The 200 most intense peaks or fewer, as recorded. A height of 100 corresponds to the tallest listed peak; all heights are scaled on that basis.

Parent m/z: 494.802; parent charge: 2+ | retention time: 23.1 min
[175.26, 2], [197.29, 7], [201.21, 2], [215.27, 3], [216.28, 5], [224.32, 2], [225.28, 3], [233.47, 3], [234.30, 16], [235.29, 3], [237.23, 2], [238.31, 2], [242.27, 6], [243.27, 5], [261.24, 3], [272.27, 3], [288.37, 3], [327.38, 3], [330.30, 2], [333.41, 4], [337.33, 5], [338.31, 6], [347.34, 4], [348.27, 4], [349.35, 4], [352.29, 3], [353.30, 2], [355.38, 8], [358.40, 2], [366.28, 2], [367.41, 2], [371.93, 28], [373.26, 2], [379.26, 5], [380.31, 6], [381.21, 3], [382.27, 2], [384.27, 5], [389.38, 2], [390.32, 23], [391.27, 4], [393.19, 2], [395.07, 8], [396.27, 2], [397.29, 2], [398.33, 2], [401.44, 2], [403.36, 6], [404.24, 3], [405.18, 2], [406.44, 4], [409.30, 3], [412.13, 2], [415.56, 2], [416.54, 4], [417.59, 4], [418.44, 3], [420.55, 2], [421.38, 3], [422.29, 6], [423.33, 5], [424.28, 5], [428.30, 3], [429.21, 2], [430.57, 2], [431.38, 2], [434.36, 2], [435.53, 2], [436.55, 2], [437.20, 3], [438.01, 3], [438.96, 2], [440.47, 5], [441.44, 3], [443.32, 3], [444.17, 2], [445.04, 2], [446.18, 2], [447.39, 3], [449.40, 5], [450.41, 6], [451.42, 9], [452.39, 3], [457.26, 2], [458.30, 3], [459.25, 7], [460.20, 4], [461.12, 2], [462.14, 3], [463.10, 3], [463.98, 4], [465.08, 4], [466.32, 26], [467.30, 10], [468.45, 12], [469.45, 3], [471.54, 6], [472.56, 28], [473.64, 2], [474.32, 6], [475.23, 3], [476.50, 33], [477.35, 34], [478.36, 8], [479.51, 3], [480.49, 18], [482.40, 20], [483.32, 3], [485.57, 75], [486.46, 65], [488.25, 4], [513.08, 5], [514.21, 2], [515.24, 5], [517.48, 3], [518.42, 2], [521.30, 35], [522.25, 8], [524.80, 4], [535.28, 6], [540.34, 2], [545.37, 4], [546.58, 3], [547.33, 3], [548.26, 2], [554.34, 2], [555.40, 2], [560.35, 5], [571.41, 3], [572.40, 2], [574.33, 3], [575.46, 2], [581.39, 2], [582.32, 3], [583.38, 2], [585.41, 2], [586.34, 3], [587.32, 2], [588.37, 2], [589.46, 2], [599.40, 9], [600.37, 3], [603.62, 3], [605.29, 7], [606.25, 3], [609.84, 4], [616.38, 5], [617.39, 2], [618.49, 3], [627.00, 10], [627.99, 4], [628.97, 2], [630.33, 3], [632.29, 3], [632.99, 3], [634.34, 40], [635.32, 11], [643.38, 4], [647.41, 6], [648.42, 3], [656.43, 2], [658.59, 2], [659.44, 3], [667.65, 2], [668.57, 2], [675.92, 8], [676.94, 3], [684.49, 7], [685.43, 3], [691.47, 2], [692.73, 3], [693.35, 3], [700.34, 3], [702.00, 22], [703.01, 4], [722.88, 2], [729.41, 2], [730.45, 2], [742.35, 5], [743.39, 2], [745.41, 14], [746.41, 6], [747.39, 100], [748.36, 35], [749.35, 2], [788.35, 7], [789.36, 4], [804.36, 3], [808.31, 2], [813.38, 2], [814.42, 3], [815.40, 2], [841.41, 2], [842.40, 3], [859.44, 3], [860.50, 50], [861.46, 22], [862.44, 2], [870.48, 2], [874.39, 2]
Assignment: KILLMGGTR, 99%
Elemental formula: C43H81N13O11S
Calculated monoisotopic mass: 987.5899 Da
Intensity explained: 34%
Protein's organism: Chlamydomonas reinhardtii
Stretches of unproven order: G7-R9
Labelled peaks: b2 (242.27), y4 (390.32), y4 isotope (391.27), b4-17 (451.42), b4-17 isotope (452.39), b4 (468.45), b4 isotope (469.45), parent-18^2 (485.57), y5 (521.30), y5 isotope (522.25), b5-18 (581.39), b5 (599.40), b5 isotope (600.37), y6 (634.34), y6 isotope (635.32), b6 (656.43), y7 (747.39), y7 isotope (748.36), y8 (860.50), y8 isotope (861.46)

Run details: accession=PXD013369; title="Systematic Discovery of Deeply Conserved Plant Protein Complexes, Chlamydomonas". Sampled organism(s): Chlamydomonas reinhardtii. Native lysis (liquid N2 grinding, freeze-thaw, NP40 buffer, sonication) or CelLytic PN nuclear extraction; SEC (BioSep-SEC-s4000) or mixed-bed ion exchange (PolyWAX-PolyWAX-PolyCAT); trypsin digestion (SP3 or in solution); C18 desalting; 75 min topspeed CID LC-MS/MS on Orbitrap Fusion or Fusion Lumos. Sample details: run type: fraction series; material: whole cells; fraction: 50. The protein sample was treated with trypsin for digestion. Peptide fragmentation: CID. Expect fragment mass errors of up to 0.5 m/z.